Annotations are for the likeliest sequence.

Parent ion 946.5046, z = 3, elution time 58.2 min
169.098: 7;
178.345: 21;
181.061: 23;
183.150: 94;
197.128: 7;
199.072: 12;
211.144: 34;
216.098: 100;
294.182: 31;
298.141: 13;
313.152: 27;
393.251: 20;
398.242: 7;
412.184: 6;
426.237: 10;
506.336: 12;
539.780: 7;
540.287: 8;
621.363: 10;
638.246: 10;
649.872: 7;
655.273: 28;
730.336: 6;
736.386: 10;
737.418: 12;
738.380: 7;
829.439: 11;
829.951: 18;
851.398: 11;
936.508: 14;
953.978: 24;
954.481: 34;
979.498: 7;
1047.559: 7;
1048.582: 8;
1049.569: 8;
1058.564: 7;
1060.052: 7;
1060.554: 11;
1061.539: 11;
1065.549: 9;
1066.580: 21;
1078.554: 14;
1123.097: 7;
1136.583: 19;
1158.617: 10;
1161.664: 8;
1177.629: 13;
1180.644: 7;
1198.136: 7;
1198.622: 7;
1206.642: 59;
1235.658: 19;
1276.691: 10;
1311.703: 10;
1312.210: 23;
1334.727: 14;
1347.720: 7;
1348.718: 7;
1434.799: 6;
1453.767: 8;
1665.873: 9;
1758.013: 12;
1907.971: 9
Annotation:
294.18 y2+ +FK
393.25 y3+ +V
197.13 y3++
506.34 y4+ +I
621.36 y5+ +D
736.39 y6+ +D
936.51 y8+ +SL
1065.55 y9+ +E
1136.58 y10+ +A
1235.66 y11+ +V
1334.73 y12+ +V
1758.01 y16+
1206.64 y22++
1311.70 y24++ +PI
216.10 b2+ +SQ
313.15 b3+ +P
426.24 b4+ +I
1049.57 y19-NH3++
1198.14 y22-NH3++
199.07 b2-NH3+
398.24 a4+
169.10 int. PA
183.15 int. PI-CO
211.14 int. PI
298.14 int. PAE
412.18 int. PAEN
655.27 int. PAENNE
1312.21 y24++ 13C
Proposed peptide: SQPIPAENNEPVKVVVAESLDDIVFK
P(correct): 99%
Mods: none
Calculated mass: 2836.4858 Da
Mass error: +2.2 ppm
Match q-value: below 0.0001
Neutral mass: 2836.492 Da

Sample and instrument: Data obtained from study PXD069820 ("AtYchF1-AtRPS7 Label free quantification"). In terms of species, the sample is from Arabidopsis thaliana. The sample: material: whole seedlings; time: 11 days old. Proteolytic enzyme: trypsin. MS instrument: Orbitrap Fusion Lumos | fragmentation: HCD.